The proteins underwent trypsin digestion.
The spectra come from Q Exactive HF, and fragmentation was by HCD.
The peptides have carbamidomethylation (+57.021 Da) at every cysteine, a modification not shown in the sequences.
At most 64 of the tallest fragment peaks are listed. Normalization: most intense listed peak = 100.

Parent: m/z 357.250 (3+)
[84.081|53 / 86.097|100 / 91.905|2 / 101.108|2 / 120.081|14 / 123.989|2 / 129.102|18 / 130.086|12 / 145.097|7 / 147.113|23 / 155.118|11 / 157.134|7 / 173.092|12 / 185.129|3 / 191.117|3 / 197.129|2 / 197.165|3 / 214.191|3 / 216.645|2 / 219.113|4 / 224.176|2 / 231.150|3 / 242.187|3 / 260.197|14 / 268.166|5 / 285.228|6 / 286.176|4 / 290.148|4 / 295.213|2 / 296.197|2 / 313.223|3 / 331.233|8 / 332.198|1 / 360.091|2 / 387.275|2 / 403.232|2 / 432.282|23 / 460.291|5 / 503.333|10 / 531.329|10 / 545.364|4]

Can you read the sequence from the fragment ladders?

Since the precursor at m/z 357.250 has charge 3+, its neutral mass is 1068.728 Da.

We read the y series from the C-terminus, starting from water plus a proton (19.018):
y1 147.113: +128.095 = K
y2 260.197: +113.084 = L/I
y3 331.233: +71.036 = A
y4 432.282: +101.049 = T
y5 545.364: +113.082 = L/I
Subtract the last y ion from the whole peptide (MH+): 524.37 = a gap, left open

The b ions, taken from the N-terminus, build up from a proton (1.007):
b2 185.129: +184.122 = a gap, perhaps A + L/I
b3 313.223: +128.094 = K

b 313.223 plus y 545.364 differs from the neutral mass plus two protons by 212.16 = a gap, perhaps L/I + V

Sequence with mass gaps: [gap 184.122]K[gap 212.16]LTALK. L = Leu or Ile.

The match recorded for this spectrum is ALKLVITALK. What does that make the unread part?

184.122 = AL (calculated 184.121)
212.16 = LV (calculated 212.152)
Calculated mass 1068.727 Da; observed 1068.728 Da.

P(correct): 99%
Fragment matches:
- 84.081: immonium K-NH3
- 86.097: immonium L/I
- 101.108: immonium K
- 129.102: y(1)-H2O
- 130.086: y(1)-NH3
- 145.097: TA-CO internal
- 147.113: y(1)
- 157.134: a(2)
- 173.092: TA internal
- 185.129: b(2)
- 216.645: y(4)^2
- 242.187: y(2)-H2O
- 260.197: y(2)
- 268.166: ITA-H2O internal
- 285.228: a(3)
- 286.176: ITA internal
- 295.213: b(3)-H2O
- 296.197: b(3)-NH3
- 313.223: b(3)
- 331.233: y(3)
- 432.282: y(4)
- 545.364: y(5)